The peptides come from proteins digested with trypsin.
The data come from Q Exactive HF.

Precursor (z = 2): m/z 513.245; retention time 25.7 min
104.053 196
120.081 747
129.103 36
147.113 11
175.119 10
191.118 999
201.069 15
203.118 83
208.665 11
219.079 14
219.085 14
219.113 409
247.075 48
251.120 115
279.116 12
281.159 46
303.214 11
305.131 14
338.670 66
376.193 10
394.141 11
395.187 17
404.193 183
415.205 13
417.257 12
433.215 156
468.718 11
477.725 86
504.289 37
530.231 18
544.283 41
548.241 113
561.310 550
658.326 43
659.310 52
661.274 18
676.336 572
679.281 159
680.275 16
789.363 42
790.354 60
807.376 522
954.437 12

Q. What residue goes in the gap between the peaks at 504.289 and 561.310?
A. That is a gap of 57.021, so it matches glycine (G) (residue mass 57.021).

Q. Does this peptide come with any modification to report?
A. No, there is none to report.

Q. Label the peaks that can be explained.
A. [(104.05, "immonium M"), (120.08, "immonium F"), (129.10, "y1-18"), (147.11, "y1"), (191.12, "a2"), (219.08, "internal-MD-28"), (219.11, "b2"), (247.08, "internal-MD"), (251.12, "internal-FM-28"), (279.12, "internal-FM"), (281.16, "y5^2+"), (303.21, "y2"), (338.67, "y6^2+"), (394.14, "internal-FMD"), (395.19, "y7-18^2+"), (404.19, "y7^2+"), (415.21, "internal-GSNR"), (417.26, "y3"), (468.72, "y8-18^2+"), (477.73, "y8^2+"), (504.29, "y4"), (544.28, "y5-17"), (561.31, "y5"), (658.33, "y6-18"), (659.31, "y6-17"), (676.34, "y6"), (789.36, "y7-18"), (790.35, "y7-17"), (807.38, "y7"), (954.44, "y8")]

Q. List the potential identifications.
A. AFMDGSNRK 99%

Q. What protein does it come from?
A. Low-density lipoprotein receptor-related protein 2 (LRP2, P98164), residues 541 to 549.